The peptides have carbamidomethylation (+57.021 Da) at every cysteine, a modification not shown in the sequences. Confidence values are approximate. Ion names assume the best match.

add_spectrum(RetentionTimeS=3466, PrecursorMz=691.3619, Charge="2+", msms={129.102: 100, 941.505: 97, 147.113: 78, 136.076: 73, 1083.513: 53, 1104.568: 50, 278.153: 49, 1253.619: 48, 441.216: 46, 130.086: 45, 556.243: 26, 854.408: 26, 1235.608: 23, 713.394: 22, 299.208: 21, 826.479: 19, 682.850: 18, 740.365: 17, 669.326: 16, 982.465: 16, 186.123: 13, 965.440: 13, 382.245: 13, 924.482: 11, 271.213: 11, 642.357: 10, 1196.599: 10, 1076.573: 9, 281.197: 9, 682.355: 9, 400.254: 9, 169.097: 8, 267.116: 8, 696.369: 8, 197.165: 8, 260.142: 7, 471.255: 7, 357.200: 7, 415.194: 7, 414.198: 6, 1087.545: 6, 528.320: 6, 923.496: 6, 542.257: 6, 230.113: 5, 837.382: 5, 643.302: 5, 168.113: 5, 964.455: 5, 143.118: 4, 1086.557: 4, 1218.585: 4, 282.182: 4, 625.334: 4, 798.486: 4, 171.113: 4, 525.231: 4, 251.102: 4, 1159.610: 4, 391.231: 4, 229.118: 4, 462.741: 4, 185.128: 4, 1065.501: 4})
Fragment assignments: 129.102 (y1-18); 130.086 (y1-17); 136.076 (Imm-Y); 143.118 (int GI-28); 147.113 (y1); 168.113 (b2-18); 169.097 (b2-17); 171.113 (int GI); 185.128 (int AL); 186.123 (b2); 229.118 (int LD); 230.113 (int TQ); 260.142 (y2-18); 271.213 (a3); 278.153 (y2); 281.197 (b3-18); 282.182 (b3-17); 299.208 (b3); 357.200 (b7^2); 382.245 (b4-18); 400.254 (b4); 414.198 (int NALD); 415.194 (int TQNA); 441.216 (y3); 462.741 (b9-17^2); 471.255 (b9^2); 542.257 (y9^2); 556.243 (y4); 625.334 (b6-17); 642.357 (b6); 669.326 (y5); 682.355 (precursor-18^2); 682.850 (precursor-17^2); 696.369 (b7-17); 713.394 (b7); 740.365 (y6); 798.486 (a8); 826.479 (b8); 837.382 (y7-17); 854.408 (y7); 923.496 (b9-18); 924.482 (b9-17); 941.505 (b9); 964.455 (y8-18); 965.440 (y8-17); 982.465 (y8); 1065.501 (y9-18); 1076.573 (a10); 1083.513 (y9); 1086.557 (b10-18); 1087.545 (b10-17); 1104.568 (b10); 1196.599 (y10); 1218.585 (b11-17); 1235.608 (b11); 1253.619 (y11)
Candidate peptides: {"KGITQNALDYMK": "99%"}
Formula: C60H100N16O19S; Precursor error: +1.5 ppm; Matched intensity: 96%; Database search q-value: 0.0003; Observed mass: 1380.709 Da; Peptide ends: one end was not made by the enzyme

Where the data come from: Digest: trypsin. MS/MS on Orbitrap Exploris 480, fragmentation by HCD.